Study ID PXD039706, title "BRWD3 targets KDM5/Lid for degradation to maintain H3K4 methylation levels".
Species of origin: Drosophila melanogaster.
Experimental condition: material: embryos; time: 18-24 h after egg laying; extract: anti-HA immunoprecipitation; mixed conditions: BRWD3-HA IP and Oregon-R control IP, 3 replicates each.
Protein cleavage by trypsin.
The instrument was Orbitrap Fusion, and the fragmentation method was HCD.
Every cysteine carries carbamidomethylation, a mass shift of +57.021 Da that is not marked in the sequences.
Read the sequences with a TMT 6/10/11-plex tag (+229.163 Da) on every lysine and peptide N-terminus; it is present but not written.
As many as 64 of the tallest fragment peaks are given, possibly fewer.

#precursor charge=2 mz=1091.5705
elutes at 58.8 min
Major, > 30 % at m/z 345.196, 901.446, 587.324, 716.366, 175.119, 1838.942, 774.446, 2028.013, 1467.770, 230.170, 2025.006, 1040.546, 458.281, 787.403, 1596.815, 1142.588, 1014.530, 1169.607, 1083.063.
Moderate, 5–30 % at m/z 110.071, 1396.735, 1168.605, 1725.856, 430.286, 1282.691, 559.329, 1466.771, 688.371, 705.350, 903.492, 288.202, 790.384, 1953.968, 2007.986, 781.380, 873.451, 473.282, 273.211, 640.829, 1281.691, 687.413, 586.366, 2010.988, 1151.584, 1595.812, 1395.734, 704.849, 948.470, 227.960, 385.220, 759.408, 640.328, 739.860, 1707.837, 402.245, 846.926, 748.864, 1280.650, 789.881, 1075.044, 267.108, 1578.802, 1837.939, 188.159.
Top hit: DLEEANIQHESTLANLR (0.99)
PTMs: only the fixed ones | Calculated mass: 2181.1229 Da | Error: +1.6 ppm | Bonds covered: 16 of 16 | Neutral mass: 2181.126 Da
Fragment assignments:
immonium H: 110.071
y(1): 175.119
tag ion: 230.170
int HE: 267.108
y(2): 288.202
b(1): 345.196
y(3)-17: 385.220
y(3): 402.245
a(2): 430.286
b(2): 458.281
y(4): 473.282
a(3): 559.329
y(5): 586.366
b(3): 587.324
b(9)^2: 640.328
b(9)^2 isotope: 640.829
y(6): 687.413
a(4): 688.371
b(10)^2: 704.849
b(4): 716.366
a(5): 759.408
y(7): 774.446
b(5): 787.403
b(12)-18^2: 789.881
a(6): 873.451
b(6): 901.446
y(8): 903.492
b(7): 1014.530
y(9): 1040.546
prec-17^2: 1083.063
b(8): 1142.588
y(10)-17: 1151.584
y(10): 1168.605
y(10) isotope: 1169.607
y(11): 1281.691
y(12): 1395.734
y(13): 1466.771
y(14): 1595.812
y(15)-17: 1707.837
y(16): 1837.939